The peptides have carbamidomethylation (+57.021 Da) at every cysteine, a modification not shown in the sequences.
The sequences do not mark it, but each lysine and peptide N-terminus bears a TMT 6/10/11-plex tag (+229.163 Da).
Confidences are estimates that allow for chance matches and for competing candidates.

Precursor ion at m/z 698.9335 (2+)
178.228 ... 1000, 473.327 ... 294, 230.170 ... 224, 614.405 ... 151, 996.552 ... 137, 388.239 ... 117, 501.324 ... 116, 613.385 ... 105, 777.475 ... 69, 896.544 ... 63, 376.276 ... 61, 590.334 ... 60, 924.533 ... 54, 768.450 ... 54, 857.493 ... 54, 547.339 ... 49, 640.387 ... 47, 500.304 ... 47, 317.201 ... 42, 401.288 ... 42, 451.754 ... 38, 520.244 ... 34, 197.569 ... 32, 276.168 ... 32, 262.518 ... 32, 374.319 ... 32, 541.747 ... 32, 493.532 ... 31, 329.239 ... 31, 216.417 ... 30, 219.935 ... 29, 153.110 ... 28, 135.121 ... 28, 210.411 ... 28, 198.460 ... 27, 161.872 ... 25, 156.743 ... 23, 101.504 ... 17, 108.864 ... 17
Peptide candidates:
- SAILYFPK (confidence 0.99)
PTMs: only the fixed ones; Calculated monoisotopic mass: 1395.8532 Da; Precursor mass error: -0.5 ppm; Backbone bonds with an ion: 7 of 7; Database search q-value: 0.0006; Source protein: Alpha-1-antiproteinase (Serpina1, P17475); Position in protein: 301-308; Species: Rattus norvegicus
Assigned peaks:
  230.170 tag ion
  317.201 b1
  376.276 y1
  388.239 b2
  473.327 y2
  501.324 b3
  614.405 b4
  777.475 b5
  896.544 y5
  924.533 b6

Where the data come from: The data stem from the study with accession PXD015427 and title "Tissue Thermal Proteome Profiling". organism=Rattus norvegicus. The enzyme used for digestion was trypsin. Fragment spectra were generated by HCD and measured on Q Exactive.